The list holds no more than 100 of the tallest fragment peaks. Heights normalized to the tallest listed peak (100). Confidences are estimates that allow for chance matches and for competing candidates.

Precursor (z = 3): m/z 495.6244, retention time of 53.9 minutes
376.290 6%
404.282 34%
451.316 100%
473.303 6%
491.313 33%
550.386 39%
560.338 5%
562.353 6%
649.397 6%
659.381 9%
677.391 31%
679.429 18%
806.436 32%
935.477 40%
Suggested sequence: (tmtpro)-VSWEEVK(tmtpro) (confidence 0.99)
Modifications: a TMTpro tag on the N-terminus and a TMTpro tag on K7 | Formula: C56[13C]14H111N11[15N]4O19 | Explained intensity: 97% | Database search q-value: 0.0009 | Protein match: Histidine--tRNA ligase, cytoplasmic (HARS1, P12081) | Observed mass: 1483.851 Da | Order taken from the database: none
Peaks accounted for:
451.316 → y1
935.477 → b5
550.386 → y2
404.282 → b1
491.313 → b2
806.436 → b4
677.391 → b3
679.429 → y3
659.381 → b3-H2O
649.397 → a3
376.290 → a1
473.303 → b2-H2O

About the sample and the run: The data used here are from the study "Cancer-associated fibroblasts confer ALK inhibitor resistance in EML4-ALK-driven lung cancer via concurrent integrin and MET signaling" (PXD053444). Sample organism: Homo sapiens. Experimental condition: run type: fraction series; extract: whole proteome (no phospho-enrichment); tmt channels: vehicle (DMSO) or ALK inhibitor (AL1), monoculture or coculture with fibroblasts, 4 replicates each; fraction: 15. Peptides were produced with trypsin as the protease. Run on Q Exactive.